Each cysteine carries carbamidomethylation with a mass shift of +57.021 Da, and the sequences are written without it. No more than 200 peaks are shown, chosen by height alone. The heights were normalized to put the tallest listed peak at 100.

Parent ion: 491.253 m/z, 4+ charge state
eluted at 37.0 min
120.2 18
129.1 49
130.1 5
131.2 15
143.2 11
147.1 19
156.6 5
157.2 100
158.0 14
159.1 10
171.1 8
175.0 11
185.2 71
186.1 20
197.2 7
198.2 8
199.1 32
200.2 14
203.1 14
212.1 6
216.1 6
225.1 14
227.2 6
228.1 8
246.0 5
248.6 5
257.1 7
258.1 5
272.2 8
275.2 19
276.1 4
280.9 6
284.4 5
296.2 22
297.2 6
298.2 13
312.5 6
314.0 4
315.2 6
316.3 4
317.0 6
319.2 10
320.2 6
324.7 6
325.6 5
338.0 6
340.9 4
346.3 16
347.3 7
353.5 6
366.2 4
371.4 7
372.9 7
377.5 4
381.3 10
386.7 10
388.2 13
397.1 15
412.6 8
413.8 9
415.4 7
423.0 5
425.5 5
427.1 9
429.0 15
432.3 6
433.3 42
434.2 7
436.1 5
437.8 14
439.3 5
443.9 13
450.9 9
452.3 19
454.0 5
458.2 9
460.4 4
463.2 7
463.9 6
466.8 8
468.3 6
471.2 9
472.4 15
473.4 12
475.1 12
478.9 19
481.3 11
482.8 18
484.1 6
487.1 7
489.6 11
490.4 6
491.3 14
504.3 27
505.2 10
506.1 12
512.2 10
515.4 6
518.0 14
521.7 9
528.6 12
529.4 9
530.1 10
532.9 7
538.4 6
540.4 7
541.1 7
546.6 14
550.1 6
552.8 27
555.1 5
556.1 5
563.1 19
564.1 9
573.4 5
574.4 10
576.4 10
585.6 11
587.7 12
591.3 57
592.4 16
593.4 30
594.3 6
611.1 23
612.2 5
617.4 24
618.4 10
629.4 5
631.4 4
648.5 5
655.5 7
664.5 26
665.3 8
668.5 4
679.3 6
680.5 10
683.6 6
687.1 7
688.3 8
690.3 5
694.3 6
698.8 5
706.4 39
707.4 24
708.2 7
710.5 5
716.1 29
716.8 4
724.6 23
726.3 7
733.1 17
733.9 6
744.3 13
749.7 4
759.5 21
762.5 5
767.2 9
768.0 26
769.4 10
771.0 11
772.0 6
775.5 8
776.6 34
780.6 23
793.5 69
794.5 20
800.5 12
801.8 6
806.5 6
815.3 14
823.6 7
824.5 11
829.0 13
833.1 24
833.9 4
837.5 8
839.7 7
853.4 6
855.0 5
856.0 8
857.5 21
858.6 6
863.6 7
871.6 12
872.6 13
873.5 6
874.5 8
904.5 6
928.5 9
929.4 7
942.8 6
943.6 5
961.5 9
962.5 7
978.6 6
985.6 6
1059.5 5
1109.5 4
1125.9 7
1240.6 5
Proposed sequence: IALLSHSDFGQSDSASAKK 99%
Modifications: none | Chemical formula: C84H136N24O30 | Backbone bonds with an ion: 16 of 18 | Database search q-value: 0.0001 | Stretches of unproven order: I1-A2, G10-Q11
Peak assignments: 120.2 Imm-F | 129.1 y1-H2O | 147.1 y1 | 157.2 a2 | 185.2 b2 | 275.2 y2 | 298.2 b3 | 346.3 y3 | 433.3 y4 | 434.2 y4 isotope | 504.3 y5 | 505.2 y5 isotope | 574.4 y6-NH3 | 585.6 b11 2+ | 591.3 y6 | 592.4 y6 isotope | 617.4 b6-H2O or y18 3+ | 664.5 y13 2+ | 706.4 y7 | 733.1 y14 2+ | 776.6 y15 2+ | 793.5 y8 | 794.5 y8 isotope | 833.1 y16 2+ | 837.5 b8 | 978.6 y10 | 1240.6 y12

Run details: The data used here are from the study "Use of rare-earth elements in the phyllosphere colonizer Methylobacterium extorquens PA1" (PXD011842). The specimen is from Methylorubrum extorquens PA1. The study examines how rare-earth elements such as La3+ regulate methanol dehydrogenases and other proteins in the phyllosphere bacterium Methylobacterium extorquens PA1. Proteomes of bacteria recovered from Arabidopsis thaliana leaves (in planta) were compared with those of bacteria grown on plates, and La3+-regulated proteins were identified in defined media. Recorded for this sample: strain: PA1; material: bacterial cells; setting: in planta (Arabidopsis thaliana phyllosphere). The proteins underwent trypsin digestion. Run on Orbitrap Fusion, fragmented with HCD. Fragment masses are of low resolution, good to about 0.5 m/z.